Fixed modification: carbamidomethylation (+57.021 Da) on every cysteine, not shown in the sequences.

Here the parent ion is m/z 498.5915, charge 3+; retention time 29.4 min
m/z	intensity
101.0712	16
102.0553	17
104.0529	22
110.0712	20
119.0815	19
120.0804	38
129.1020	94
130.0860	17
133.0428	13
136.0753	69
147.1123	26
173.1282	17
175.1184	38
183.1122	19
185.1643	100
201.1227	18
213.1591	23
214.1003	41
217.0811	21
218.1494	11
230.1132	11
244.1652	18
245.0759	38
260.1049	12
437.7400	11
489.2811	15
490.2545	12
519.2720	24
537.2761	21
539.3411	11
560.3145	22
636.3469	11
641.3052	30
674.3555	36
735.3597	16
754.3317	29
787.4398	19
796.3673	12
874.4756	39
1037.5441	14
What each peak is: {"175.1184": "y1 +R", "489.2811": "y4 +GKQ(deam)", "560.3145": "y5 +A", "674.3555": "y6 +N", "787.4398": "y7 +L", "874.4756": "y8 +S", "437.7400": "y8++", "1037.5441": "y9 +Y", "519.2720": "y9++", "641.3052": "y11++ +DE", "213.1591": "b2 +LV", "185.1643": "a2", "173.1282": "SL-CO internal", "183.1122": "SL-H2O internal", "201.1227": "SL internal", "217.0811": "DE-CO internal", "245.0759": "DE internal", "102.0553": "immonium E", "136.0753": "immonium Y"}
Leading candidate: LVDEYSLNAGKQ(deam)R 99%
Modified residues: deamidation on Q12; Share of listed intensity explained: 55%; Protein's organism: Homo sapiens; Order taken from the database: L1-V2, D3-E4, G10-Q12

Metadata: The sample was obtained from Homo sapiens. Sample details: material: ejaculated spermatozoa. Peptides were produced with trypsin as the protease. Fragmented using HCD.